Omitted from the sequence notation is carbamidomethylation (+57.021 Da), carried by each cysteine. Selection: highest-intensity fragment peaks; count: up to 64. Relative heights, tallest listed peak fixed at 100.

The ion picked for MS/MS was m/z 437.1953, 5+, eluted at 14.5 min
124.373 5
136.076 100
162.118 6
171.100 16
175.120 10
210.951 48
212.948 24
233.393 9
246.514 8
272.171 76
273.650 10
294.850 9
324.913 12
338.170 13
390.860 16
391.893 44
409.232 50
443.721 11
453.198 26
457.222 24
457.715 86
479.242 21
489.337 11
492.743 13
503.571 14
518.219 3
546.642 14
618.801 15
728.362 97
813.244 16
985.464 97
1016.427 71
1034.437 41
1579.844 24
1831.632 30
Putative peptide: RRHYN[Deamidated]GEAYEDDEHHPR [95%]
Calculated mass: 2180.9372 Da
Precursor mass error: +1.3 ppm
Backbone bonds with an ion: 10 of 16
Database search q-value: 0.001
Neutral mass: 2180.940 Da
Assigned peaks: Imm-Y (136.076); y1 (175.120); y2 (272.171); y4²⁺ (273.650); y5²⁺ (338.170); y3 (409.232); y7²⁺ (453.198); b7²⁺ (457.715); b5 (728.362); b8 (985.464); y8-H2O (1016.427); y8 (1034.437)

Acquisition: The study covers Homo sapiens and Mus musculus. Digestion of the proteins employed trypsin. Instrument: Q Exactive.